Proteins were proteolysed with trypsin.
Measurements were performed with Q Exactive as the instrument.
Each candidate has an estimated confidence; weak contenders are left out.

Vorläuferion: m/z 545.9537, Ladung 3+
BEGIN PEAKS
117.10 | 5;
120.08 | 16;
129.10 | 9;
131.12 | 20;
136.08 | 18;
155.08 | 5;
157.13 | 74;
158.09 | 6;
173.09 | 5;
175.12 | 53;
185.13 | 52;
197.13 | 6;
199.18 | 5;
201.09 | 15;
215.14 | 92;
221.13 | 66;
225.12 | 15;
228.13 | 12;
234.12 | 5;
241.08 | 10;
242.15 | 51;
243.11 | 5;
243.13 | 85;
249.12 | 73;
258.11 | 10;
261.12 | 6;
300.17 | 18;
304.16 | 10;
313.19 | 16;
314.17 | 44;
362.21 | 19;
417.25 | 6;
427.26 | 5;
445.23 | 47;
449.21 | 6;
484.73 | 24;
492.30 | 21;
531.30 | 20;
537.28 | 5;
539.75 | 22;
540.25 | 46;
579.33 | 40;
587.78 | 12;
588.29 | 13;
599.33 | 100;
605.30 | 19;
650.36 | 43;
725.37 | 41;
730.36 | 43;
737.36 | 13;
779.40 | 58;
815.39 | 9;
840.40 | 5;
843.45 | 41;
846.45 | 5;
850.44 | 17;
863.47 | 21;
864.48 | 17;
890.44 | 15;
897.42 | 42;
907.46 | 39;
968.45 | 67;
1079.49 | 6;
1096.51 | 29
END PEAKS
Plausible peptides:
* LEAILQAGDGHNLER (confidence 0.99)
Formula: C69H114N22O24; Theoretical neutral mass: 1634.8376 Da; Neutral mass: 1634.839 Da
Assignments: 158.09: y(1)-NH3, 175.12: y(1), 215.14: a(2), 225.12: b(2)-H2O, 243.13: b(2), 304.16: y(2), 313.19: int LQA, 314.17: b(3), 417.25: y(3), 427.26: b(4), 449.21: y(8)²⁺, 484.73: y(9)²⁺, 531.30: y(4), 539.75: y(10)-H2O²⁺, 540.25: y(10)-NH3²⁺, 605.30: y(11)²⁺, 725.37: y(6), 840.40: y(7), 897.42: y(8), 968.45: y(9), 1079.49: y(10)-NH3, 1096.51: y(10)